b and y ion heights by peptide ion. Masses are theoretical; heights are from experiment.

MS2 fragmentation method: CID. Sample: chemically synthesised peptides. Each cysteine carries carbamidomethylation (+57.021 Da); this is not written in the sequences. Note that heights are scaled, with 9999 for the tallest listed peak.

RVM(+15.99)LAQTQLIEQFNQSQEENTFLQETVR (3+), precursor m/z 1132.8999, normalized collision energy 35
1969.925[700] (y16);1903.969[400] (b16);1822.857[700] (y15);1816.937[900] (b15);1708.814[1100] (y14)
1688.879[1400] (b14);1620.796[300] (y27++);1611.790[2600] (b27++);1580.755[3999] (y13);1574.836[3100] (b13)
1562.256[2500] (b26++);1511.732[5200] (b25++);1497.744[500] (y25++);1493.723[2500] (y12);1447.211[7797] (b24++)
1441.202[500] (y24++);1427.767[2700] (b12);1405.683[800] (y23++);1383.182[2700] (b23++);1365.664[7099] (y11)
1341.654[400] (y22++);1326.640[1899] (b22++);1299.709[4299] (b11);1291.130[800] (y21++);1253.106[1899] (b21++)
1236.622[5898] (y10);1227.101[1400] (y20++);1202.582[3601] (b20++);1170.666[8398] (b10);1145.560[800] (b19++)
1114.017[2900] (y18++);1107.579[6899] (y9);1081.039[3000] (b18++);1057.582[4499] (b9);1049.495[2600] (y17++)
1016.518[3701] (b17++);993.536[4899] (y8);985.466[2099] (y16++);952.488[2800] (b16++);944.498[3300] (b8)
911.932[2700] (y15++);908.972[2900] (b15++);892.489[8197] (y7);854.910[600] (y14++);844.943[1000] (b14++)
816.440[1100] (b7);790.881[400] (y13++);787.922[3200] (b13++);747.365[900] (y12++);745.420[9999] (y6)
715.392[2099] (b6);714.387[600] (b12++);650.358[1000] (b11++);632.336[7797] (y5);618.815[500] (y10++)
587.333[1100] (b5);585.837[1000] (b10++);554.293[200] (y9++);529.295[600] (b9++);516.296[600] (b4)
504.278[3701] (y4);497.272[200] (y8++);408.723[400] (b7++);403.212[300] (b3);375.235[1700] (y3)
373.214[300] (y6++);358.200[300] (b6++)

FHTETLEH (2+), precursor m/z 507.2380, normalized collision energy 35
858.399[1899] (b7);729.341[9999] (y6);628.294[1300] (y5);616.273[100] (b5);433.704[3601] (y7++)
398.203[300] (y3);386.182[1000] (b3);285.119[9198] (y2);156.077[1200] (y1)

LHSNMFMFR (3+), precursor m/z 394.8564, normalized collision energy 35
731.337[200] (y5);730.334[500] (b6);600.296[2300] (y4);583.266[3300] (b5);453.228[9999] (y3)
452.225[600] (b4);431.191[1100] (b7++);423.193[900] (y6++);365.671[6298] (b6++);322.187[2199] (y2)
300.652[2099] (y4++);292.136[600] (b5++);227.118[700] (y3++)

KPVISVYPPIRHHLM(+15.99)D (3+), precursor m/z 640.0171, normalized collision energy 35
1294.636[200] (y10);1131.573[1300] (y9);1034.520[800] (y8);937.467[200] (y7);895.475[9999] (y15++)
893.003[100] (b15++);846.948[3200] (y14++);824.383[300] (y6);819.486[4499] (b14++);797.414[6801] (y13++)
787.471[1300] (b7);762.944[3300] (b13++);740.872[4599] (y12++);697.356[400] (y11++);694.414[1200] (b12++)
668.282[300] (y5);647.822[800] (y10++);625.885[700] (b11++);624.408[800] (b6);566.290[2800] (y9++)
547.834[200] (b10++);531.223[1300] (y4);525.340[500] (b5);517.764[200] (y8++);491.292[300] (b9++)
438.307[600] (b4);412.695[100] (y6++);394.164[900] (y3);325.223[200] (b3);312.708[100] (b6++)
281.080[900] (y2);263.173[100] (b5++);226.155[300] (b2)

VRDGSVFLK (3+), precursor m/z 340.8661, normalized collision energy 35
614.326[1000] (b6);515.257[2099] (b5);506.334[1300] (y4);461.261[400] (y8++);437.743[300] (b8++)
428.225[400] (b4);407.265[9999] (y3);383.211[100] (y7++);381.201[400] (b7++);371.204[200] (b3)
325.697[300] (y6++);307.666[2500] (b6++);297.186[200] (y5++);260.197[1300] (y2);258.132[1300] (b5++)
256.177[200] (b2);253.670[1500] (y4++);214.616[200] (b4++);204.136[2400] (y3++);147.113[600] (y1)
128.592[600] (b2++)

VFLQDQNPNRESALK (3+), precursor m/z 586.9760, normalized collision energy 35
830.426[1100] (y14++);756.892[9999] (y13++);700.350[1400] (y12++);636.321[600] (y11++);578.807[400] (y10++)
514.778[100] (y9++);457.756[100] (y8++);360.228[200] (b3);247.144[800] (b2)

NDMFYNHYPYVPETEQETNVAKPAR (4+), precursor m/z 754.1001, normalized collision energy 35
1444.599[800] (b11);1345.531[200] (b10);1085.415[100] (b8);967.117[200] (y24+++);964.989[700] (y17++)
916.463[300] (y16++);886.375[1500] (b14++);885.094[2099] (y22+++);835.851[600] (b13++);834.931[600] (y15++)
785.292[9999] (b6);781.717[300] (y20+++);736.871[200] (y13++);722.803[2900] (b11++);673.269[1200] (b10++)
672.349[700] (y12++);643.662[300] (y17+++);621.826[200] (y11++);591.737[100] (b9++);557.304[700] (y10++)
523.934[7001] (y14+++);508.186[100] (b4);361.118[300] (b3);343.209[100] (y3)

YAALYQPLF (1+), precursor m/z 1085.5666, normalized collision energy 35
920.488[5698] (b8);851.466[900] (y7);807.404[1100] (b7);780.429[300] (y6);710.351[9999] (b6)
667.345[600] (y5);582.292[1600] (b5);504.282[1899] (y4);419.229[1000] (b4);376.223[800] (y3)
306.145[200] (b3)

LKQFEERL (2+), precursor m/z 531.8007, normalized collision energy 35
821.415[9999] (y6);775.398[300] (b6);693.357[4899] (y5);646.356[900] (b5);546.288[1200] (y4)
517.313[400] (b4);475.259[5698] (y7++);466.253[1800] (b7++);417.246[2099] (y3);411.211[100] (y6++)
370.245[2099] (b3);288.203[600] (y2);242.186[2500] (b2)

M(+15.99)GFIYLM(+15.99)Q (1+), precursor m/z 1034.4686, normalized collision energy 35
888.399[9999] (b7);887.433[400] (y7);830.412[1000] (y6);741.364[7299] (b6);683.343[1899] (y5)
628.280[3100] (b5);570.259[3899] (y4);465.217[500] (b4);407.196[1300] (y3);352.133[400] (b3)
294.112[200] (y2)

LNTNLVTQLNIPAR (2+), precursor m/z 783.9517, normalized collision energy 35
1392.785[200] (b13);1339.769[300] (y12);1238.722[400] (y11);1224.695[9999] (b11);1124.679[600] (y10)
1111.611[1400] (b10);1011.595[2800] (y9);997.568[1100] (b9);912.526[5698] (y8);884.484[900] (b8)
811.478[1300] (y7);756.425[300] (b7);727.410[100] (y13++);683.420[2600] (y6);670.388[700] (y12++)
655.377[1600] (b6);619.864[200] (y11++);570.336[2099] (y5);556.309[900] (b5);456.767[300] (y8++)
456.293[2199] (y4);443.225[300] (b4);343.209[9101] (y3);329.182[300] (b3)

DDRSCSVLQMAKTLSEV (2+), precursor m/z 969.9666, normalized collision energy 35
1552.771[200] (y14);1492.688[300] (b13);1465.739[100] (y13);1391.641[3000] (b12);1305.708[300] (y12)
1263.546[5898] (b11);1218.676[300] (y11);1192.509[4499] (b10);1119.608[1100] (y10);1061.468[4799] (b9)
1006.524[500] (y9);933.409[5000] (b8);912.453[7597] (y16++);911.427[4199] (b16++);878.465[1300] (y8)
854.940[9999] (y15++);846.906[1000] (b15++);820.325[3601] (b7);803.390[1800] (b14++);776.889[400] (y14++)
747.425[4599] (y7);733.373[400] (y13++);721.257[1300] (b6);696.324[700] (b12++);676.388[1800] (y6)
653.358[300] (y12++);634.225[500] (b5);632.276[600] (b11++);609.842[400] (y11++);596.758[300] (b10++)
560.308[300] (y10++);548.293[400] (y5);531.238[400] (b9++);474.194[300] (b4);467.208[400] (b8++)
447.245[200] (y4);439.736[200] (y8++);387.162[200] (b3);334.161[200] (y3)

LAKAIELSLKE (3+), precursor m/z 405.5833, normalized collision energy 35
939.587[300] (b9);826.503[100] (b8);739.471[700] (b7);718.398[200] (y6);626.387[5200] (b6)
589.356[4599] (y5);551.329[3401] (y10++);534.345[1100] (b10++);515.811[2900] (y9++);497.345[1300] (b5)
476.271[9999] (y4);470.297[200] (b9++);451.763[100] (y8++);413.755[400] (b8++);389.239[2500] (y3)
384.261[400] (b4);370.239[2500] (b7++);359.703[200] (y6++);313.697[3200] (b6++);295.181[3100] (y5++)
276.155[1000] (y2);249.176[300] (b5++);238.639[1300] (y4++);185.128[1000] (b2);157.115[700] (b3++)
148.060[500] (y1)